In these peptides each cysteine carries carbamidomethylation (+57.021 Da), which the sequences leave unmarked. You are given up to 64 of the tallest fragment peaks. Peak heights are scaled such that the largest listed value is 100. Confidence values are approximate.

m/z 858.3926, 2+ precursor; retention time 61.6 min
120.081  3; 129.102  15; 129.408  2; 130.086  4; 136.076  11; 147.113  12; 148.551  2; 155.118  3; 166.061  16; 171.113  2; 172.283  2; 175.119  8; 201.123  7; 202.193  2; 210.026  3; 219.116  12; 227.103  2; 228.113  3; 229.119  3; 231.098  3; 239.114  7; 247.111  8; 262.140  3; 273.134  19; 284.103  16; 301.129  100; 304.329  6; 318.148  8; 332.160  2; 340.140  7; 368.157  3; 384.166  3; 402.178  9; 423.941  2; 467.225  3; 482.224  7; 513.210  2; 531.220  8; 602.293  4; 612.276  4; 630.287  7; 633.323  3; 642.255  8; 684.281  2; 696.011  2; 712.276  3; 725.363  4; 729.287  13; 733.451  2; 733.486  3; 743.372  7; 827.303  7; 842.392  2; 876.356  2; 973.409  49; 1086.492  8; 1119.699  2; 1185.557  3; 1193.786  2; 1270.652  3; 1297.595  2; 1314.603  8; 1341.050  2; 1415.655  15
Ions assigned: 120.081 is Imm-F, 129.102 is y(1)-H2O, 130.086 is y(1)-NH3, 136.076 is Imm-Y, 147.113 is y(1), 201.123 is internal EV-CO, 229.119 is internal EV, 231.098 is internal TE, 239.114 is internal HT, 262.140 is y(2), 273.134 is a(2), 301.129 is b(2), 332.160 is internal PFS, 368.157 is internal HTE, 384.166 is b(3)-H2O, 402.178 is b(3), 467.225 is internal HTEV, 482.224 is y(4), 513.210 is b(4)-H2O, 531.220 is b(4), 602.293 is a(5), 612.276 is b(5)-H2O, 630.287 is b(5), 642.255 is y(5), 712.276 is internal PFSCGY, 725.363 is b(6)-H2O, 729.287 is y(6), 743.372 is b(6), 876.356 is y(7), 973.409 is y(8), 1086.492 is y(9), 1185.557 is y(10), 1314.603 is y(11), 1415.655 is y(12)
Putative peptide: YHTEVIPFSCGYDK
P(correct): 99%
Mods: only the fixed ones
Monoisotopic mass: 1714.7661 Da
Mass error: +2.6 ppm
Precursor neutral mass: 1714.771 Da

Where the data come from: For digestion, trypsin was used. The instrument in this experiment was Q Exactive.